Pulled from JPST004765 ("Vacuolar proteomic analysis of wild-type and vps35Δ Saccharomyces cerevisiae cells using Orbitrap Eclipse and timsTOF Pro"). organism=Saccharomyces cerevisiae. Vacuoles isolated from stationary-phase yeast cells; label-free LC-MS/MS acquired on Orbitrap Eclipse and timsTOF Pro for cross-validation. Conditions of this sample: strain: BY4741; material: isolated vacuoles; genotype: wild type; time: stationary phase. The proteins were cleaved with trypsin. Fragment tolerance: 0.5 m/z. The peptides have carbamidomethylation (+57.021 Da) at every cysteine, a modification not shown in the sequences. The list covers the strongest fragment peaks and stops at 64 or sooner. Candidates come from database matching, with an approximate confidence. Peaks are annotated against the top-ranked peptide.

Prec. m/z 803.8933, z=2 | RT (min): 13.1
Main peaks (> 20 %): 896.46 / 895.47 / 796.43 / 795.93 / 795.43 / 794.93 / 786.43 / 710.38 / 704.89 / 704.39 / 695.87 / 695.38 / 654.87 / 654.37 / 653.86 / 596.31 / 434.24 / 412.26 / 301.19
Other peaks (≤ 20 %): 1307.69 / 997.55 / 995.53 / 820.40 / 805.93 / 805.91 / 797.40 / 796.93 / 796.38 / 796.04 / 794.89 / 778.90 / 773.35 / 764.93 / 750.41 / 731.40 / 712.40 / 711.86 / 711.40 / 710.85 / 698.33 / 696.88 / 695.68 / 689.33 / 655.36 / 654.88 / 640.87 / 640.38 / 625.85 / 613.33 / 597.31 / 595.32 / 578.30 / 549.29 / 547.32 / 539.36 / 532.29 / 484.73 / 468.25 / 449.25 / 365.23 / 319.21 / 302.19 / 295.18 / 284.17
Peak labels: y3 +SGR at 319.21; y4 +D at 434.24; y5 +I at 547.32; y6 +Y at 710.38; y8 +GQ at 895.47; y12(2+) at 653.86; y13(2+) +T at 704.39; b3 +QAT at 301.19; b6 +PSQ at 613.33; b7 +V at 712.40; y7-H2O at 820.40; b3-NH3 at 284.17; b5-NH3 at 468.25; b6-H2O at 595.32; b6-NH3 at 596.31; b7-NH3 at 695.38; prec-H2O(2+) at 794.93; b6-NH3+i at 597.31
Call: QATPSQVGQYIDSGR
Posterior probability: 0.99
Alternative assignments: none in contention
Chemical formula: C67H107N21O25
Share of listed intensity explained: 44%
Bond coverage: 8 of 14
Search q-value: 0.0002
Protein: Probable family 17 glucosidase SCW4 (SCW4, P53334)
Location: 233-247
Precursor neutral mass: 1605.772 Da
Termini: one end was not made by the enzyme